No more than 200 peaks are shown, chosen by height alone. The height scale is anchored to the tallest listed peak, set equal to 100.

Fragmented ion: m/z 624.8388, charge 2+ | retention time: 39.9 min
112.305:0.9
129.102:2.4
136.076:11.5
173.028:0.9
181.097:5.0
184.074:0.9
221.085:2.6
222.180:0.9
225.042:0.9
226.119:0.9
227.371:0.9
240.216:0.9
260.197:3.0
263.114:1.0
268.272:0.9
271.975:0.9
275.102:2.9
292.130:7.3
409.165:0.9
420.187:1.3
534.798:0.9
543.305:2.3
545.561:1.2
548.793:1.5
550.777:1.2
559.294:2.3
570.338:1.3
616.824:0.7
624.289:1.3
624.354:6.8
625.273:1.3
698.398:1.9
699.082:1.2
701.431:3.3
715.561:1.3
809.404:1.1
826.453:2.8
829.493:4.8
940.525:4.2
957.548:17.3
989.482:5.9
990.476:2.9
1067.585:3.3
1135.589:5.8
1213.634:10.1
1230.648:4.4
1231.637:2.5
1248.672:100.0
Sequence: YQQQGRLDKL [confident]
Formula: C54H89N17O17 | Explained intensity: 70% | Residues the ladder does not order: G5-D8
Annotation: 136.076: imm(Y); 260.197: y2; 275.102: b2-NH3; 292.130: b2; 420.187: b3; 534.798: y9-NH3^2; 543.305: y9^2; 550.777: b9-NH3^2; 559.294: b9^2; 701.431: y6; 829.493: y7; 940.525: y8-NH3; 957.548: y8; 989.482: b8; 1248.672: prec

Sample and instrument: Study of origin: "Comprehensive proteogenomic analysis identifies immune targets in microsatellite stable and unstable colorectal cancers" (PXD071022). Sample origin: Homo sapiens. Data were acquired on peptides that had not been treated with a protease. Analysis was carried out on Orbitrap Ascend.